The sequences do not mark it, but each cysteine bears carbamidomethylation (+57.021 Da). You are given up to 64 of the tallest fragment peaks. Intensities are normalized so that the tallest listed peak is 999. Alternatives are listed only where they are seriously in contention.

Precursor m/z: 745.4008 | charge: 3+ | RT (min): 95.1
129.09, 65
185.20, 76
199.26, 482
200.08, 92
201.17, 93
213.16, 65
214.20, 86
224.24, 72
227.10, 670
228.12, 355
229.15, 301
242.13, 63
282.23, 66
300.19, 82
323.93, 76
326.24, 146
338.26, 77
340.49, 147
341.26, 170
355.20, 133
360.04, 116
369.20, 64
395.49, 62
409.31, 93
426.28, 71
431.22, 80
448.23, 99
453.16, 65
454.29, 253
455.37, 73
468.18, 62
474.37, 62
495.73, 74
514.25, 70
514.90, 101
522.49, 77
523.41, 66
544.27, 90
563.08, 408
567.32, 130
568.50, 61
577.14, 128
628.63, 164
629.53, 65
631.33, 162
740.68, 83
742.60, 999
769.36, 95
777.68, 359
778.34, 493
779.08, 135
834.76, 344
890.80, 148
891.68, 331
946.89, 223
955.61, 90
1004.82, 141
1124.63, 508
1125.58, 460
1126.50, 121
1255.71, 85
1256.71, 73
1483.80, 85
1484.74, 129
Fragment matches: y3 at 448.23; y4 at 577.14; y8²⁺ at 514.25; y9 at 1124.63; y9²⁺ at 563.08; y10 at 1255.71; y10²⁺ at 628.63; y12 at 1483.80; y12²⁺ at 742.60; y13²⁺ at 778.34; y14²⁺ at 834.76; y15²⁺ at 890.80; y17²⁺ at 1004.82; b2 at 227.10; b3 at 326.24; b4 at 454.29; b5 at 567.32; y3-NH3 at 431.22; a2 at 199.26; a4 at 426.28; y13-NH3²⁺ or y13-H2O²⁺ at 769.36; b4+i at 455.37; b5+i at 568.50; y10+i at 1256.71
Top hit: ILVQLIAPMMPHLAEESWR, confident, 99%
Mods: none
Precursor error: +2.4 ppm
Matched intensity: 53%
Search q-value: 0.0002

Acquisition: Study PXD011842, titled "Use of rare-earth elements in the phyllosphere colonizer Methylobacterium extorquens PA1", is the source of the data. The biological source of the sample is Methylorubrum extorquens PA1. Recorded for this sample: strain: PA1; material: bacterial cells. For digestion, trypsin was used. Tandem mass spectra were obtained on Orbitrap Fusion by means of HCD fragmentation. Fragment tolerance: 0.5 m/z.